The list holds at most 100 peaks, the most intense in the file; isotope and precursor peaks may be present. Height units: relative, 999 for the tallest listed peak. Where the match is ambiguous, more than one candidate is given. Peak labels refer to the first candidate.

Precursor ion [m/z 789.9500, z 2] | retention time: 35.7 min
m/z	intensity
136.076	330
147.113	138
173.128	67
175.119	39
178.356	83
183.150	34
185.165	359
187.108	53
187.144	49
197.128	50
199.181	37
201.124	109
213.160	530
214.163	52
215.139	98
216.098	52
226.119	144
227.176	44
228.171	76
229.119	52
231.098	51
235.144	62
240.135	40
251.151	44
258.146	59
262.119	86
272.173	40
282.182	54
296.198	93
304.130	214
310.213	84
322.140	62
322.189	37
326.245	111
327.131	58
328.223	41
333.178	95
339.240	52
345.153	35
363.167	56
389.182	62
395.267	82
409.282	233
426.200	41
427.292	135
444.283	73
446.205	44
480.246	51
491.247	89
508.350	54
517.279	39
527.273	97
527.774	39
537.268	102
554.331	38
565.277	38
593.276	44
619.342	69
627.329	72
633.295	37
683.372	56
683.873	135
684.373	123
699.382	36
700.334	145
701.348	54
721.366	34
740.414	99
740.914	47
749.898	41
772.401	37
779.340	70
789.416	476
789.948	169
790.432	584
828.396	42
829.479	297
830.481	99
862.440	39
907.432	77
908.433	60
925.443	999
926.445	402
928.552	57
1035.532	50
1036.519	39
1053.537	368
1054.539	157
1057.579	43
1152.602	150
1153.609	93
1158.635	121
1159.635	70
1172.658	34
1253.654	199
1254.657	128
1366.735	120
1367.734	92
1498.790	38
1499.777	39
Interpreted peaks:
* 136.076 = Y immonium
* 147.113 = y1
* 173.128 = internal TV-CO
* 185.165 = a2
* 187.144 = internal LT-CO
* 197.128 = internal LT-H2O
* 199.181 = internal LL-CO
* 201.124 = internal TV
* 213.160 = b2
* 214.163 = b2 isotope
* 215.139 = internal LT
* 226.119 = internal PQ
* 227.176 = internal LL
* 228.171 = internal VK
* 258.146 = y2-H2O
* 262.119 = internal GFG
* 310.213 = internal LLT-H2O
* 326.245 = b3
* 328.223 = internal LLT
* 333.178 = y3
* 389.182 = internal PQY
* 409.282 = b4-H2O
* 427.292 = b4
* 446.205 = internal PQYG
* 480.246 = y4
* 508.350 = b5-H2O
* 517.279 = internal KPQY
* 527.273 = y9^2
* 527.774 = y9^2 isotope
* 537.268 = y5
* 593.276 = internal PQYGF
* 627.329 = y11^2
* 683.873 = y12^2
* 684.373 = y12^2 isotope
* 700.334 = y6
* 740.414 = y13^2
* 740.914 = y13^2 isotope
* 789.948 = parent^2
* 828.396 = y7
* 907.432 = y8-H2O
* 908.433 = y8-H2O isotope
* 925.443 = y8
* 926.445 = y8 isotope
* 1035.532 = y9-H2O
* 1036.519 = y9-NH3
* 1053.537 = y9
* 1054.539 = y9 isotope
* 1152.602 = y10
* 1153.609 = y10 isotope
* 1253.654 = y11
* 1254.657 = y11 isotope
* 1366.735 = y12
* 1367.734 = y12 isotope
Interpretation: VLLTVKPQYGFGEK
Reliability: secure
Matched intensity: 65%; Cleavages seen: 12 of 13; Order taken from the database: G12-E13

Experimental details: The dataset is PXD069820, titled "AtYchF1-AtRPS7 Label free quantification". The sample analysed here came from Arabidopsis thaliana. Sample details: material: whole seedlings; time: 11 days old. Enzyme used for proteolysis: trypsin. MS/MS on Orbitrap Fusion Lumos, fragmentation by HCD.